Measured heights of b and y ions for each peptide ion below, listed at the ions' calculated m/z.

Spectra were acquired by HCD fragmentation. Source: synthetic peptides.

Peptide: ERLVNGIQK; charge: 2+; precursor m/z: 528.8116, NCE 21
[
147.113: 33% y1
275.171: 31% y2
286.151: 5% b2
335.188: 4% b6^2
388.255: 3% y3
391.730: 8% b7^2
445.277: 3% y4
455.759: 9% b8^2
464.290: 100% y8^2
498.303: 7% b4
559.320: 8% y5
612.346: 6% b5
658.388: 3% y6
771.472: 8% y7
782.452: 60% b7
910.510: 46% b8
]

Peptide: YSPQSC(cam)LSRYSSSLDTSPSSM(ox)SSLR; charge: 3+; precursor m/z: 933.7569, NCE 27
[
175.119: 8% y1
251.103: 9% b2
440.713: 29% y8^2
462.267: 6% y4
540.251: 8% b9^2
696.334: 8% y6
783.367: 12% y7
866.386: 8% b15^2
880.419: 100% y8
916.910: 9% b16^2
967.451: 25% y9
1068.499: 30% y10
1079.494: 9% b9
1119.012: 9% y20^2
1162.528: 34% y21^2
1183.526: 26% y11
1242.557: 6% b10
1275.084: 11% y23^2
1296.610: 6% y12
1383.642: 5% y13
1470.674: 6% y14
]

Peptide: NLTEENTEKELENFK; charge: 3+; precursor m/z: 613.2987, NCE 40
[
147.113: 100% y1
228.134: 47% b2
294.181: 97% y2
329.182: 4% b3
408.224: 81% y3
454.248: 10% y7^2
458.225: 3% b4
537.267: 60% y4
569.293: 9% y9^2
626.314: 18% y10^2
650.351: 67% y5
690.836: 13% y11^2
755.357: 12% y12^2
779.393: 76% y6
805.881: 13% y13^2
907.488: 56% y7
1036.531: 27% y8
1137.579: 22% y9
1251.622: 15% y10
1380.664: 11% y11
]

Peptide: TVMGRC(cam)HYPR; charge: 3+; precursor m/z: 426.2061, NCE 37
[
175.119: 100% y1
201.123: 24% b2
272.172: 29% y2
435.235: 20% y3
473.227: 22% y7^2
538.747: 92% y8^2
572.294: 8% y4
588.282: 21% y9^2
732.325: 14% y5
]

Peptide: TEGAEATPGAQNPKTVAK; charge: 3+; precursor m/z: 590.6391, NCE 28
[
147.113: 3% y1
218.150: 4% y2
231.098: 41% b2
288.119: 18% b3
317.218: 1% y3
322.211: 1% y6^2
359.156: 9% b4
379.232: 1% y7^2
418.266: 2% y4
443.261: 1% y8^2
478.780: 1% y9^2
488.199: 4% b5
507.291: 3% y10^2
555.817: 100% y11^2
559.236: 2% b6
606.341: 32% y12^2
641.859: 21% y13^2
643.414: 6% y6
660.284: 1% b7
706.381: 21% y14^2
741.899: 8% y15^2
757.457: 4% y7
770.410: 63% y16^2
812.402: 1% b17^2
834.931: 2% y17^2
885.515: 3% y8
956.552: 1% y9
1013.574: 3% y10
1110.627: 30% y11
1211.674: 3% y12
1282.711: 1% y13
]

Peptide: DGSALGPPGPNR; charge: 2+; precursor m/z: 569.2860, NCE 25
[
173.056: 2% b2
175.119: 1% y1
260.088: 9% b3
289.162: 1% y2
319.174: 14% y6^2
331.125: 24% b4
347.685: 3% y7^2
386.215: 2% y3
404.227: 4% y8^2
439.746: 5% y9^2
443.236: 3% y4
444.209: 24% b5
483.262: 3% y10^2
501.230: 16% b6
511.773: 1% y11^2
540.289: 7% y5
598.283: 1% b7
637.342: 67% y6
694.363: 100% y7
752.357: 1% b9
807.447: 22% y8
878.484: 4% y9
963.453: 1% b11
965.516: 1% y10
]

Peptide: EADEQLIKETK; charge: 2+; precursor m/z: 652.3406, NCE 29
[
147.113: 35% y1
201.087: 18% b2
248.160: 100% y2
316.114: 20% b3
377.203: 37% y3
430.266: 9% y7^2
445.157: 12% b4
494.787: 37% y8^2
505.298: 95% y4
528.764: 1% b9^2
552.301: 64% y9^2
573.215: 15% b5
587.819: 47% y10^2
618.382: 69% y5
686.299: 32% b6
731.466: 70% y6
799.383: 14% b7
859.525: 41% y7
927.478: 3% b8
988.567: 31% y8
1056.521: 31% b9
1103.594: 49% y9
1157.568: 16% b10
1174.631: 4% y10
]

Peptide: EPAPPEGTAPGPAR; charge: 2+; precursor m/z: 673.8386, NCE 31
[
175.119: 3% y1
227.103: 4% b2
246.156: 1% y2
298.140: 2% b3
395.193: 4% b4
400.230: 1% y4
476.746: 8% y10^2
492.245: 1% b5
497.283: 14% y5
525.272: 100% y11^2
560.791: 3% y12^2
568.320: 4% y6
609.317: 5% y13^2
669.368: 3% y7
726.389: 14% y8
855.432: 4% y9
952.485: 18% y10
1049.537: 9% y11
1120.575: 3% y12
]